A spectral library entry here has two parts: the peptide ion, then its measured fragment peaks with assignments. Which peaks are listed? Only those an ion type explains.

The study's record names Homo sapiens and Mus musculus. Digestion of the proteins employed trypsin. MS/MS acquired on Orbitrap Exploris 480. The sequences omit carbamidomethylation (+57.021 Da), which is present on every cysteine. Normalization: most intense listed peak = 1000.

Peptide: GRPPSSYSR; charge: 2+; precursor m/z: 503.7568
m/z 832.3946 (81) "b8";
m/z 804.4020 (74) "a8";
m/z 793.3834 (948) "y7";
m/z 776.3571 (110) "y7-NH3";
m/z 775.3732 (94) "y7-H2O";
m/z 745.3624 (75) "b7";
m/z 717.3682 (65) "a7";
m/z 696.3309 (230) "y6";
m/z 599.2770 (52) "y5";
m/z 582.2987 (56) "b6";
m/z 564.2877 (30) "b6-H2O";
m/z 554.3029 (34) "a6";
m/z 494.7520 (160) "parent-H2O++";
m/z 475.2461 (36) "y8++";
m/z 466.7349 (30) "y8-NH3++";
m/z 397.1961 (513) "y7++";
m/z 348.6686 (129) "y6++";
m/z 214.1295 (498) "b2";
m/z 197.1032 (1000) "b2-NH3";
m/z 175.1187 (358) "y1";
m/z 158.0921 (120) "y1-NH3";
m/z 136.0757 (143) "Imm-Y"
Assignment confidence: 99%

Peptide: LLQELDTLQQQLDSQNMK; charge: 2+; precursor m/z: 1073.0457
m/z 1901.8879 (43) "y16-NH3";
m/z 1790.8522 (153) "y15";
m/z 1773.8466 (67) "y15-H2O isotope";
m/z 1772.8469 (40) "y15-H2O";
m/z 1661.8151 (250) "y14";
m/z 1644.7892 (71) "y14-NH3";
m/z 1548.7307 (589) "y13";
m/z 1531.7104 (179) "y13-NH3";
m/z 1530.7231 (92) "y13-H2O";
m/z 1433.7045 (404) "y12";
m/z 1416.6877 (96) "y12-NH3";
m/z 1415.6982 (41) "y12-H2O";
m/z 1332.6566 (419) "y11";
m/z 1315.6389 (64) "y11-NH3";
m/z 1219.5724 (586) "y10";
m/z 1202.5483 (562) "y10-NH3";
m/z 1201.5602 (153) "y10-H2O";
m/z 1091.5137 (465) "y9";
m/z 1054.5785 (48) "b9";
m/z 963.4549 (443) "y8";
m/z 951.4568 (55) "y16-NH3++";
m/z 946.4302 (303) "y8-NH3";
m/z 945.4468 (89) "y8-H2O";
m/z 926.5173 (86) "b8";
m/z 908.5100 (91) "b8-H2O";
m/z 835.3963 (634) "y7";
m/z 818.3697 (65) "y7-NH3";
m/z 813.4346 (223) "b7";
m/z 795.4236 (169) "b7-H2O";
m/z 722.3130 (795) "y6";
m/z 712.3910 (115) "b6";
m/z 705.2831 (68) "y6-NH3";
m/z 704.3021 (62) "y6-H2O";
m/z 607.2866 (1000) "y5";
m/z 597.3607 (165) "b5";
m/z 569.3651 (134) "a5";
m/z 520.2540 (187) "y4";
m/z 503.2267 (111) "y4-NH3";
m/z 486.2194 (240) "int(QELD)";
m/z 484.2762 (691) "b4";
m/z 467.2515 (98) "b4-NH3";
m/z 456.2813 (122) "a4";
m/z 392.1959 (472) "y3";
m/z 375.1693 (131) "y3-NH3";
m/z 371.1920 (617) "int(LQE)";
m/z 355.2337 (625) "b3";
m/z 353.1816 (178) "int(LQE-H2O)";
m/z 330.1661 (139) "int(LDT)";
m/z 312.1551 (169) "int(LDT-H2O)";
m/z 278.1528 (228) "y2";
m/z 258.1079 (818) "int(QE)";
m/z 257.1240 (135) "int(QQ)";
m/z 243.1337 (128) "int(EL)";
m/z 242.1495 (414) "int(LQ)";
m/z 240.0974 (218) "int(QE-H2O)";
m/z 230.1129 (180) "int(QE-CO)";
m/z 229.1176 (92) "int(LD)";
m/z 227.1749 (563) "b2";
m/z 199.1801 (656) "a2";
m/z 147.1125 (218) "y1";
m/z 130.0861 (101) "y1-NH3";
m/z 129.1020 (178) "y1-H2O"
Assignment confidence: 99%

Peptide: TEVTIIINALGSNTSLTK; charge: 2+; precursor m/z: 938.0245
m/z 1444.8339 (107) "y14";
m/z 1331.7501 (533) "y13";
m/z 1314.7344 (86) "y13-NH3";
m/z 1313.7413 (59) "y13-H2O";
m/z 1218.6658 (629) "y12";
m/z 1201.6449 (88) "y12-NH3";
m/z 1200.6576 (58) "y12-H2O";
m/z 1105.5815 (607) "y11";
m/z 1088.5615 (101) "y11-NH3";
m/z 1087.5681 (56) "y11-H2O";
m/z 991.5385 (295) "y10";
m/z 955.5450 (87) "b9";
m/z 920.5016 (391) "y9";
m/z 902.4929 (30) "y9-H2O";
m/z 807.4186 (661) "y8";
m/z 790.3909 (31) "y8-NH3";
m/z 789.4092 (66) "y8-H2O";
m/z 750.3976 (181) "y7";
m/z 732.3835 (42) "y7-H2O";
m/z 663.3663 (117) "y6";
m/z 657.3815 (126) "b6";
m/z 646.3455 (26) "y6-NH3";
m/z 639.3701 (154) "b6-H2O";
m/z 629.3834 (24) "a6";
m/z 549.3231 (129) "y5";
m/z 544.2972 (243) "b5";
m/z 526.2861 (518) "b5-H2O";
m/z 516.3015 (101) "a5";
m/z 448.2760 (156) "y4";
m/z 431.2127 (393) "b4";
m/z 413.2023 (818) "b4-H2O";
m/z 412.2547 (100) "int(IINA)";
m/z 361.2440 (83) "y3";
m/z 341.2176 (38) "int(IIN)";
m/z 330.1652 (356) "b3";
m/z 328.2223 (104) "int(TII)";
m/z 314.2069 (57) "int(VTI)";
m/z 312.1544 (106) "b3-H2O";
m/z 299.1733 (67) "int(INA)";
m/z 296.1959 (143) "int(VTI-H2O)";
m/z 248.1597 (167) "y2";
m/z 231.0968 (1000) "b2";
m/z 227.1746 (70) "int(II)";
m/z 215.1383 (179) "int(TI)";
m/z 203.1020 (250) "a2";
m/z 201.1227 (176) "int(VT)";
m/z 199.1799 (59) "int(II-CO)";
m/z 197.1277 (63) "int(TI-H2O)";
m/z 187.1436 (103) "int(TI-CO)";
m/z 183.1122 (56) "int(VT-H2O)";
m/z 147.1123 (112) "y1";
m/z 130.0858 (60) "y1-NH3";
m/z 129.1018 (95) "y1-H2O"
Assignment confidence: 99%

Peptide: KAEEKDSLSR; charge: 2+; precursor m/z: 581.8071
m/z 1034.5110 (1000) "y9";
m/z 963.4751 (519) "y8";
m/z 834.4301 (313) "y7";
m/z 705.3919 (382) "y6";
m/z 577.2947 (361) "y5";
m/z 573.2963 (262) "parent-NH3++";
m/z 572.8001 (118) "parent-H2O++";
m/z 517.7580 (203) "y9++";
m/z 473.2363 (245) "y8-H2O++";
m/z 462.2670 (480) "y4";
m/z 408.7156 (130) "y7-H2O++";
m/z 183.1131 (116) "b2-NH3";
m/z 175.1189 (403) "y1";
m/z 158.0924 (99) "y1-NH3"
Assignment confidence: 99%